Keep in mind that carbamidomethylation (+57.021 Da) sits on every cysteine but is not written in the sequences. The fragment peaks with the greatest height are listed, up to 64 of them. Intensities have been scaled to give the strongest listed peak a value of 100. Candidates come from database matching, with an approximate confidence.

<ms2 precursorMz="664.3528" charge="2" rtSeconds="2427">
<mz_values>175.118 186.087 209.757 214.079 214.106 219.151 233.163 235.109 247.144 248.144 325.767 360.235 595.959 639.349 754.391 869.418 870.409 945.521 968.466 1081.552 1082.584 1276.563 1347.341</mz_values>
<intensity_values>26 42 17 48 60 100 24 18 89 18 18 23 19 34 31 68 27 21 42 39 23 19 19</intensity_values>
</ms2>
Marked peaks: y1 +R (175.118); y5 (639.349); y6 +D (754.391); y7 +D (869.418); y8 +V (968.466); y9 +L (1081.552); b2 +VF (247.144); b3 +L (360.235); a2 (219.151)
Call: VFLVDDHEVVR
Match confidence: 99%
Modified residues: none; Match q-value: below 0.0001; Organism: Mycobacterium tuberculosis; Precursor neutral mass: 1326.691 Da; Stretches of unproven order: V1-F2, H7-V10

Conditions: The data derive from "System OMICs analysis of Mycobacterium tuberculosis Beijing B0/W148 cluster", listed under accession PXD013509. The material is from Mycobacterium tuberculosis. Sample details: material: cells; medium: Middlebrook 7H9 with OADC; extract: whole-cell lysate, in-gel trypsin digest. Enzyme used for proteolysis: trypsin. Measurements were performed with Q Exactive as the instrument.